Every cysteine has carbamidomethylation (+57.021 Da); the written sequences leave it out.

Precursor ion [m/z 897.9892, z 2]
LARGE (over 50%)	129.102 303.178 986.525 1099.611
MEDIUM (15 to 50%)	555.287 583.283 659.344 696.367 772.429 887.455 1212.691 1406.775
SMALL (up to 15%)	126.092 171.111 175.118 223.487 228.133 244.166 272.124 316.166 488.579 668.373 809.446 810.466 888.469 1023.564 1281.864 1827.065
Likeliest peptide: STTVGHLLVDLGAIDQR
How sure: 0.99
Close rivals: none close
Modifications: none; Chemical formula: C77H131N23O26; Share of listed intensity explained: 79%; Bonds covered: 9 of 16; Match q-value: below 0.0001; Residues whose order the peaks leave open: S1-V4, G5-H6, G12-D15
Fragment ions:
175.118: y1
303.178: y2
659.344: y6
772.429: y7
887.455: y8
986.525: y9
1099.611: y10
1212.691: y11
1406.775: y13
583.283: b6
696.367: b7
809.446: b8
272.124: b3-H2O
555.287: a6
668.373: a7
171.111: internal-LG

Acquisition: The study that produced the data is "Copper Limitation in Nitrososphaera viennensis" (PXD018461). The sample comes from Nitrososphaera viennensis EN76. Sample details: strain: EN76; material: cells; treatment: copper limitation (TETA chelator); time: 13 days; extract: TRIzol protein extract. Proteins were digested with trypsin. Run on Q Exactive Plus. Multiply charged fragments may be listed at their singly charged m/z, since the data were charge-deconvoluted.